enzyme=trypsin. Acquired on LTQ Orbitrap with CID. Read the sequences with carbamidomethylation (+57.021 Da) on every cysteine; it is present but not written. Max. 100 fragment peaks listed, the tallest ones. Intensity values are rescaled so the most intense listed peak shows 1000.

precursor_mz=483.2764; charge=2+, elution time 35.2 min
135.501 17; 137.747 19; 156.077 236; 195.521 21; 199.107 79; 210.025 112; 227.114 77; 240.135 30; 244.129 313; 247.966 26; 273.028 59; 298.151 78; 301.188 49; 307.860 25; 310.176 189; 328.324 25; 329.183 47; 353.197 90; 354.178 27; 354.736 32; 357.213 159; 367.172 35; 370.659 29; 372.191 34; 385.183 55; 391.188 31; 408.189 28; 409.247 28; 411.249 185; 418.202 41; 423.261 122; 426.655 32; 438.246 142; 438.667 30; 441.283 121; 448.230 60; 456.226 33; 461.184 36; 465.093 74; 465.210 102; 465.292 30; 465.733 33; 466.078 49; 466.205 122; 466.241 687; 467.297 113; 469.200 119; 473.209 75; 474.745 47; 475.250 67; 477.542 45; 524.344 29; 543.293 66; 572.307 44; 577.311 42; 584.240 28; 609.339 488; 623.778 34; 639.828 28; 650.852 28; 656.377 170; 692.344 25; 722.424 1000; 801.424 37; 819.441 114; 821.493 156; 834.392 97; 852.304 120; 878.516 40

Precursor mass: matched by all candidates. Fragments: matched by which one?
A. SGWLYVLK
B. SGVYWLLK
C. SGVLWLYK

The answer is C.

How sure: 99%
Matched peaks: 310.176 y2 | 423.261 y3 | 609.339 y4 | 722.424 y5 | 821.493 y6 | 411.249 y6++ | 878.516 y7 | 244.129 b3 | 357.213 b4 | 543.293 b5 | 656.377 b6 | 819.441 b7 | 801.424 b7-H2O